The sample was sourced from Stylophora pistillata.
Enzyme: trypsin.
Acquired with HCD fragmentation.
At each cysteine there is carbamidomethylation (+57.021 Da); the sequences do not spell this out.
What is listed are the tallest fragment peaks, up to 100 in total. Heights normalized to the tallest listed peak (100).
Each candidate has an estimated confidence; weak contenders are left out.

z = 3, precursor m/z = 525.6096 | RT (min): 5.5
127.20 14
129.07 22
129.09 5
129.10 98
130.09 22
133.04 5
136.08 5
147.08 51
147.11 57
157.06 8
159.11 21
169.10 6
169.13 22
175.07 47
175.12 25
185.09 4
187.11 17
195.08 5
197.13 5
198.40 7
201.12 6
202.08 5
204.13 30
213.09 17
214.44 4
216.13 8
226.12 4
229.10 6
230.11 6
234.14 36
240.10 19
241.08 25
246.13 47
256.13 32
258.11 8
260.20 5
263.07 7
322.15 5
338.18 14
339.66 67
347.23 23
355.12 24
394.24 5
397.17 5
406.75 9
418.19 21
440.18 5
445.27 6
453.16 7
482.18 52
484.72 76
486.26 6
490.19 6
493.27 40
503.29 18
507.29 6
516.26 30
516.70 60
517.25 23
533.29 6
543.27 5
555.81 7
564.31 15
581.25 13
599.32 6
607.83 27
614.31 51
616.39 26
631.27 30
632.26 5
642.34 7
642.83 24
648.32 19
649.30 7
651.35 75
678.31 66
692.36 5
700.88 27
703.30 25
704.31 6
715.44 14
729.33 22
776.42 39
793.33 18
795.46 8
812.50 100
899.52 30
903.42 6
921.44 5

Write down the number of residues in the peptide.
15 residues long.

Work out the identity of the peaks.
y1 147.11; y4 503.29; y5 616.39; y6 715.44; y7 812.50; y7++ 406.75; y8 899.52; y9++ 507.29; y10++ 564.31; y11++ 607.83; y12++ 651.35; y13++ 700.88; b2 175.07; y1-H2O 129.10; y1-NH3 130.09; y4-NH3 486.26; y7-NH3 795.46; y10-NH3++ 555.81; y11-NH3++ 599.32; y12-H2O++ 642.34; y12-NH3++ 642.83; y13-NH3++ 692.36; b2-H2O 157.06; b3-H2O 256.13; a2 147.08

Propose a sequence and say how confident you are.
SSVSSNNSPVLNNKK
Match confidence: 99%

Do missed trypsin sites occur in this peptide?
It contains 1, located after K14.

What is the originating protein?
Signal transducer and activator of transcription (Stat5b, A0A2B4SCW7), residues 418 to 432; number of other genes with the same peptide: 1.